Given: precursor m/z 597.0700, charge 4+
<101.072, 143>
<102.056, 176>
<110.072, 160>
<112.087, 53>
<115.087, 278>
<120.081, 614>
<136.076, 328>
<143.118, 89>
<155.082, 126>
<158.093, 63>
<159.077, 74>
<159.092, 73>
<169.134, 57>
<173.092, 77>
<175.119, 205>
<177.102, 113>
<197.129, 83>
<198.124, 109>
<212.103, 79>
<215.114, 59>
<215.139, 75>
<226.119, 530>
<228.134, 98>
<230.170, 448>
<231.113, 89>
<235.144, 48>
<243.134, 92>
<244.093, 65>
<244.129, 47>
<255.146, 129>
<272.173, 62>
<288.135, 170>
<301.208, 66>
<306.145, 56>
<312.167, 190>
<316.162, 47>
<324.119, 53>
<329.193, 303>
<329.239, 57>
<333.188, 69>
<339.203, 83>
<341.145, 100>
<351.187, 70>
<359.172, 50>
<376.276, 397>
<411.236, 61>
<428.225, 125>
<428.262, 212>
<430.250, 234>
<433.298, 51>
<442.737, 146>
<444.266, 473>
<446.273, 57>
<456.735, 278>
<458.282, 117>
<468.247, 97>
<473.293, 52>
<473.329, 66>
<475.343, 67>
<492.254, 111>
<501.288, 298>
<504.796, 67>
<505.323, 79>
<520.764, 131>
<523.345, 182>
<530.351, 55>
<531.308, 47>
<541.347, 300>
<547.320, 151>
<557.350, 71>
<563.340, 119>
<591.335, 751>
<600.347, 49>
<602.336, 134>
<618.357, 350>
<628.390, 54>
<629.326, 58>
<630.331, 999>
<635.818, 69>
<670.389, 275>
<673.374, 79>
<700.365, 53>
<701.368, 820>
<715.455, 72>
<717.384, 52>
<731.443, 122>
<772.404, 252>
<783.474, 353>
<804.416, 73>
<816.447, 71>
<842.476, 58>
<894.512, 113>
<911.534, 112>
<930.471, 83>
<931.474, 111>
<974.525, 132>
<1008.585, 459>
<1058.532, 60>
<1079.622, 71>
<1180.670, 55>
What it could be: {"[TMT6plex]-AEAEAATGAGFTAPQIELVGPR": "uncertain, 45%", "[TMT6plex]-AEAEAATGAGFTAPQLELVGPR": "uncertain, 45%"}
Peak annotations, assuming the first: 101.07: imm Q, 102.06: imm E, 112.09: imm R-NH3, 120.08: imm F, 155.08: internal-GP, 158.09: y1-NH3+, 159.08: internal-TG, 173.09: internal-AT, 175.12: y1+, 198.12: internal-PQ-CO, 215.14: internal-IE-CO, 226.12: internal-PQ, 230.17: intact tag, 243.13: internal-IE, 244.13: internal-AAT, 255.15: y2-NH3+, 272.17: y2+, 288.14: internal-GFT-H2O, 301.21: b1+, 306.15: internal-GFT, 312.17: y3-NH3+, 329.19: y3+, 339.20: internal-PQI, 411.24: y4-NH3+, 428.26: y4+, 430.25: b2+, 468.25: internal-PQIE, 473.29: a3+, 501.29: b3+, 504.80: y9++, 531.31: y10-H2O++, 541.35: y5+, 602.34: a4+, 630.33: b4+, 670.39: y6+, 673.37: a5+, 701.37: b5+, 772.40: b6+, 783.47: y7+, 894.51: y8-NH3+, 911.53: y8+, 930.47: b8+, 1008.59: y9+, 1058.53: b10+, 1079.62: y10+, 1180.67: y11+
Apparently also in the isolation window: [TMT6plex]-VDFPQDQLATLTGR, 3+, precursor 597.33. Ions: 333.19: y3+, 444.27: b2+, 446.27: y4+, 547.32: y5+, 591.34: b3+, 618.36: y6+, 731.44: y7+, 816.45: b5+, 931.47: b6+, 974.53: y9+

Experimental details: Sample origin: Mus musculus. Recorded for this sample: material: skeletal muscle. Protease for the digest: trypsin. The instrument in this experiment was Q Exactive HF.